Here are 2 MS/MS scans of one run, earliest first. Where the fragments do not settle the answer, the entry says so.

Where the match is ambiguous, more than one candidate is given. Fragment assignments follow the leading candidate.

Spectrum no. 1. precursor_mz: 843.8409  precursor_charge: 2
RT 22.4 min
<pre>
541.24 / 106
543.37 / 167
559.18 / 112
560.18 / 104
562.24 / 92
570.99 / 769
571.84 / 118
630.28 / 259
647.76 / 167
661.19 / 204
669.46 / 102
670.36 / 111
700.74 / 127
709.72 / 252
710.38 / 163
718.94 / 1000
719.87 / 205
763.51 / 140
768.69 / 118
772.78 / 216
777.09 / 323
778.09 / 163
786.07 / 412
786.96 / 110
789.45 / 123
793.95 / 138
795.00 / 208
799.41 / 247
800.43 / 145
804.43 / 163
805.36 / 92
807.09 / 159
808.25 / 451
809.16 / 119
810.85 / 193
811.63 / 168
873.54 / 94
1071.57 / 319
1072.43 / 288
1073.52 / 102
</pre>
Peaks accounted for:
mz,ion
543.37,y5
630.28,y6
873.54,y7
1071.57,y9
718.94,y12^2
570.99,y10-H3PO4^2
795.00,p-H3PO4^2
Putative peptide: YSPTS[Phospho]PTY[Phospho]SPTTPK
Conf.: outside chance, 35%
Next best: YSPTS[Phospho]PTYS[Phospho]PTTPK - outside chance, 30%; other - outside chance, 35%
The peaks do not settle the modification site.

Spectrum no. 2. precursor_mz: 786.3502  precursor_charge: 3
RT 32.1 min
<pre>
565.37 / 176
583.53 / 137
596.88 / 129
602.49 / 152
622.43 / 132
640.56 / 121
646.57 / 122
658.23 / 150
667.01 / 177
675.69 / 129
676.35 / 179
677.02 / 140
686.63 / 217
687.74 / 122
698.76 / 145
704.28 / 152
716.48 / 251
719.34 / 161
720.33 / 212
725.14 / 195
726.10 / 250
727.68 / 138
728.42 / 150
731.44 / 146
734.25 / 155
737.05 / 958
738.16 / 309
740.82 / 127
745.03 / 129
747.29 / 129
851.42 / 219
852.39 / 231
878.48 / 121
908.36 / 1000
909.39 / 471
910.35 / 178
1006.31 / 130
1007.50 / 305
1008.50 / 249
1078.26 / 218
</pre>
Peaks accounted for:
mz,ion
704.28,y5
851.42,y6
908.36,y7
1007.50,y8
583.53,y10^2
596.88,b10^2
640.56,b11^2
909.39,y7 isotope
1008.50,y8 isotope
Putative peptide: FGVQM[Oxidation]DRVDQSAVGFEY[Phospho]QGK
Conf.: probable, 90%
Error: +3.9 ppm
From protein: Src substrate cortactin (CTTN, Q14247)
Residues whose order the peaks leave open: F1-Q10, E16-K20

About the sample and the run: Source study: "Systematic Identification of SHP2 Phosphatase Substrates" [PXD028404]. This one is from Homo sapiens. The study identifies direct substrates of the tyrosine phosphatase SHP2 (PTPN11) by combining three phosphoproteomic experiments in SHP2-knockout HEK293 cells re-expressing wild-type or substrate-trapping (C459S/D425A) SHP2 after EGF stimulation. The experiments are pull-down of the trapping mutant complex, global phosphotyrosine profiling, and an in vitro dephosphorylation assay of vanadate-released trapped substrates. DOK1 pull-downs were used for validation. Experimental condition: strain: HEK293 SHP2 knockout; material: cells; genotype: SHP2 C459S/D425A substrate-trapping mutant; treatment: EGF; extract: SHP2 substrate-trap immunoprecipitation, PolyMAC phosphopeptide enrichment. The proteins were cleaved with trypsin. How were the spectra acquired? On LTQ Orbitrap Velos, using CID. Fragment tolerance: 0.5 m/z.